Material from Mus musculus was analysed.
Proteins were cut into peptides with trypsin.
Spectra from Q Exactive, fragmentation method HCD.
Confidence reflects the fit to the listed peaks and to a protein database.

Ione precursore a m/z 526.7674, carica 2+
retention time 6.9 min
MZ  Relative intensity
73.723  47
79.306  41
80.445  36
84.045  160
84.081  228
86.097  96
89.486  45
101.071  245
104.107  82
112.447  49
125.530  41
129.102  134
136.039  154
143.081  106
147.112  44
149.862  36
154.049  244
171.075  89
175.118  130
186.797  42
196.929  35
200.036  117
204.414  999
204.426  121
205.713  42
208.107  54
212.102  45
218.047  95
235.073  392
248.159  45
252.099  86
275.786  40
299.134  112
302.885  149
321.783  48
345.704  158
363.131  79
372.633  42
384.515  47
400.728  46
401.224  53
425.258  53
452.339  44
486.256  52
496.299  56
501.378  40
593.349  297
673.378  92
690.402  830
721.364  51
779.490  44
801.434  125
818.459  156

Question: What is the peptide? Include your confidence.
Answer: SM(ox)QPPAHLR (0.99)

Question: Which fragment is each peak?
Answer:
immonium Q-NH3: 84.045
immonium L/I: 86.097
immonium Q: 101.071
b2-CH4SO: 171.075
y1: 175.118
b2: 235.073
b3-CH4SO: 299.134
y6^2: 345.704
b3: 363.131
y7-NH3^2: 401.224
y3: 425.258
y4: 496.299
y5: 593.349
y6-NH3: 673.378
y6: 690.402
y7-NH3: 801.434
y7: 818.459

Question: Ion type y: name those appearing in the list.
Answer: y1, y3, y4, y5, y6 and y7.

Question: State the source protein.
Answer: LIM zinc-binding domain-containing Nebulette (Nebl, Q9DC07), residues 205 to 213.